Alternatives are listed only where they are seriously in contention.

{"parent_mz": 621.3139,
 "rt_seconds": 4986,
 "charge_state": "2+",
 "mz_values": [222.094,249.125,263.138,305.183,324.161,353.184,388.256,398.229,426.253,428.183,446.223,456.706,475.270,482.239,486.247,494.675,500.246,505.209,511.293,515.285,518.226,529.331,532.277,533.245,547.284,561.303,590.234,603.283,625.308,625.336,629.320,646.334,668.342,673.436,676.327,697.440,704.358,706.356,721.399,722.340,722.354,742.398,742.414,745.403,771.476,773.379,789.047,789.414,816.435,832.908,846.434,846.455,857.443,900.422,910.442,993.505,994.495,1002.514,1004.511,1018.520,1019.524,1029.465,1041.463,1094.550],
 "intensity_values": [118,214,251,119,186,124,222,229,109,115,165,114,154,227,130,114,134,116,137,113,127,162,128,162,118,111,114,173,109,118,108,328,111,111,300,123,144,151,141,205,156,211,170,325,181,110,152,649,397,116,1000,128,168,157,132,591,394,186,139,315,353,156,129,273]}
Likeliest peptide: FTFGLDW(diox)VPK
Match probability: 0.85
Formula: C61H84N12O16 | Mass error: +0.3 ppm | Share of listed intensity explained: 25% | Bond coverage: 6 of 9 | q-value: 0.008 | Measured neutral mass: 1240.613 Da
Ions assigned: b(2) = 249.125, y(4) = 561.303, y(5) = 676.327, y(6) = 789.414, y(7) = 846.434, y(8) = 993.505, y(9) = 1094.550

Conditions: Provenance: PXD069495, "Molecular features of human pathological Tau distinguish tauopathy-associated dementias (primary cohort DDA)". The sample under study is from Homo sapiens. Conditions of this sample: material: cerebral cortex; clinical group: chronic traumatic encephalopathy; extract: sarkosyl-insoluble fraction. Digestion: trypsin. Spectra were acquired on timsTOF Pro.